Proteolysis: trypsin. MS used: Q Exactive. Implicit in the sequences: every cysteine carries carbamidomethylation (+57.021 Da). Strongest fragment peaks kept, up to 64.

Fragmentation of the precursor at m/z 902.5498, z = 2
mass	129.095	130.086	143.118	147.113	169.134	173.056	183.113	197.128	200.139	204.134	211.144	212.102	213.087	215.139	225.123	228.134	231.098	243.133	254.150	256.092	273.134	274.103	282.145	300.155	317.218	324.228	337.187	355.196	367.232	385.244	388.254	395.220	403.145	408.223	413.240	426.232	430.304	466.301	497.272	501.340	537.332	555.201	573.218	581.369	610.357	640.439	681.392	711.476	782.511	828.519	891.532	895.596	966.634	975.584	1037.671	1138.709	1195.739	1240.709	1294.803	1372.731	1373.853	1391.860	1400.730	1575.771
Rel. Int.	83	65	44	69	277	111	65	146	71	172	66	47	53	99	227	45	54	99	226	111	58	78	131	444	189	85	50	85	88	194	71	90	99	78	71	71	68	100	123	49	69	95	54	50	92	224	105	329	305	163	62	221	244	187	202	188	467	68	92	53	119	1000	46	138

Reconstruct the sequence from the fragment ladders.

For precursor m/z 902.5498 and charge 2+: neutral mass 1803.085 Da.

From the C-terminus, the y series, with water plus one proton (19.018) as its origin:
y1 147.113: +128.095 = K
y3 317.218: +170.105 = maybe A + V, or G + L/I; order not shown
y4 388.254: +71.036 = A
y5 501.340: +113.086 = L/I
y7 711.476: +210.136 = maybe L/I + P; order not shown
y8 782.511: +71.035 = A
y9 895.596: +113.085 = L/I
y10 966.634: +71.038 = A
y11 1037.671: +71.037 = A
y12 1138.709: +101.038 = T
y13 1195.739: +57.030 = G
y14 1294.803: +99.064 = V
y15 1391.860: +97.057 = P
Remainder from the last y ion to MH+: 412.23 = a gap of unknown composition

For the b series, read from the N-terminus and start from a proton (1.007):
b2 243.133: +242.126 = maybe E + L/I, or K + N; order not shown
b3 300.155: +57.022 = G
b4 413.240: +113.085 = L/I

Combined: [242.126 Da]GLPVGTAALA[210.136 Da]LA[170.105 Da]K. These steps give only the mass of each gap. Each L may be isoleucine.

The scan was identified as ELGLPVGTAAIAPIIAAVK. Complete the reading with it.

242.126 Da is EL, whose residues add up to 242.127.
210.136 Da is PI, whose residues add up to 210.137.
170.105 Da is AV, whose residues add up to 170.106.
Calculated mass 1803.087 Da; observed 1803.085 Da.

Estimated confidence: 99%
Peak identities: 147.11 -> y1, 317.22 -> y3, 388.25 -> y4, 501.34 -> y5, 711.48 -> y7, 782.51 -> y8, 895.60 -> y9, 966.63 -> y10, 1037.67 -> y11, 1138.71 -> y12, 1195.74 -> y13, 1294.80 -> y14, 1391.86 -> y15, 243.13 -> b2, 300.16 -> b3, 413.24 -> b4, 130.09 -> y1-NH3, 1373.85 -> y15-H2O, 225.12 -> b2-H2O, 282.15 -> b3-H2O, 215.14 -> a2, 385.24 -> a4, 169.13 -> int PV-CO, 197.13 -> int PV, 211.14 -> int LP, 254.15 -> int PVG, 324.23 -> int PII, 355.20 -> int PVGT, 367.23 -> int GLPV, 426.23 -> int PVGTA, 466.30 -> int PIIAA, 497.27 -> int PVGTAA